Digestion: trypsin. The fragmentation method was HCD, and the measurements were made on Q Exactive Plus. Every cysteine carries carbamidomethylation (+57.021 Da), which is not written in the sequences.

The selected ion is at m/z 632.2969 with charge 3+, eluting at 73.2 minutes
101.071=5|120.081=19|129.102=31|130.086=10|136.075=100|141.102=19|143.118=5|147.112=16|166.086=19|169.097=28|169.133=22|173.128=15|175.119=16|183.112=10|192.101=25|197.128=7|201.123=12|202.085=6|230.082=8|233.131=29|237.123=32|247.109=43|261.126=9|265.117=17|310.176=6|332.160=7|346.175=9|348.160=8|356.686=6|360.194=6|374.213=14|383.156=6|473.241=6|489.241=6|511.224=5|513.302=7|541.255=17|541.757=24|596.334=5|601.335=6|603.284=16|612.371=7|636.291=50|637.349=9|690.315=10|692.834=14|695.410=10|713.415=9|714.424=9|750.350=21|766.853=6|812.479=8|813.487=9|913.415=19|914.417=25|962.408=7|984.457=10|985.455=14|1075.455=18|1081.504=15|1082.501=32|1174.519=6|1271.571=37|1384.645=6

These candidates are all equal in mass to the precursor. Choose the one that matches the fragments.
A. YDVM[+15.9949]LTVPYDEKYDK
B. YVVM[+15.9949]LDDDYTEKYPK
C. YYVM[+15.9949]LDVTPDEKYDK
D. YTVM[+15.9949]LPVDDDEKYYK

D
The number of matched b and y ions is 1 for A, 1 for B, 1 for C and 13 for D.

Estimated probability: 99%
Matched peaks: y1-H2O at 129.10, y1-NH3 at 130.09, imm. Y at 136.08, y1 at 147.11, y3++ at 237.12, b2-H2O at 247.11, b2 at 265.12, y2 at 310.18, b3-H2O at 346.18, int. TVM[+15.9949] at 348.16, y5-H2O++ at 356.69, int. VM[+15.9949]L at 360.19, y3 at 473.24, b4 at 511.22, y4 at 601.34, y10++ at 636.29, y11++ at 692.83, y8 at 1075.46, y9 at 1174.52, y10 at 1271.57, y11 at 1384.65